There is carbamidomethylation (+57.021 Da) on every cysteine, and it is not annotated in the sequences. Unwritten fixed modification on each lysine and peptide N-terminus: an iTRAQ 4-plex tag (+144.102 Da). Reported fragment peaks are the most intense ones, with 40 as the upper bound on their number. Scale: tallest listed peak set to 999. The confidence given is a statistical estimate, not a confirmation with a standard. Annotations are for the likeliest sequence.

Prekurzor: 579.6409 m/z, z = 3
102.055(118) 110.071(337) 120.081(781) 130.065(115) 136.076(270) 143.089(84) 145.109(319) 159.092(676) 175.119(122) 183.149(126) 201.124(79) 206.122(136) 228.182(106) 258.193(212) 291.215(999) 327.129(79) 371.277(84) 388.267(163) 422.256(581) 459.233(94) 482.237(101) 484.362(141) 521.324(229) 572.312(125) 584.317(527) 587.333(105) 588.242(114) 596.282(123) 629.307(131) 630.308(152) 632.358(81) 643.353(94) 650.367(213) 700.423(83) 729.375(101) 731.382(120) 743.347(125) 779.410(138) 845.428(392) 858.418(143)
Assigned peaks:
- y1, 291.215
- y2, 422.256
- y3, 521.324
- y4, 650.367
- y5, 779.410
- b1, 258.193
- b4, 584.317
- b5, 731.382
- b6, 845.428
- y4-H2O, 632.358
- int PND, 327.129
- int PNDFN, 588.242
- immonium E, 102.055
- immonium F, 120.081
- cleaved tag, 145.109
Rank 1: LPNDFNLEEVMK
Chance of being right: 99%
Formula: C72[13C]6H125N17[15N]2O23S; Calculated mass: 1735.9058 Da; Mass error: -2.9 ppm; Matched intensity: 56%; Bonds covered: 9 of 11; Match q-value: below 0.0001; Protein match: Dynein axonemal heavy chain 3 (Dnah3, Q8BW94); Precursor neutral mass: 1735.901 Da

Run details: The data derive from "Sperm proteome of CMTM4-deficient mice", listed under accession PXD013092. The material is from Mus musculus. Recorded for this sample: material: sperm; itraq mix: Cmtm4 knockout and wild type. Digestion enzyme: trypsin. Note that the instrument was Q Exactive.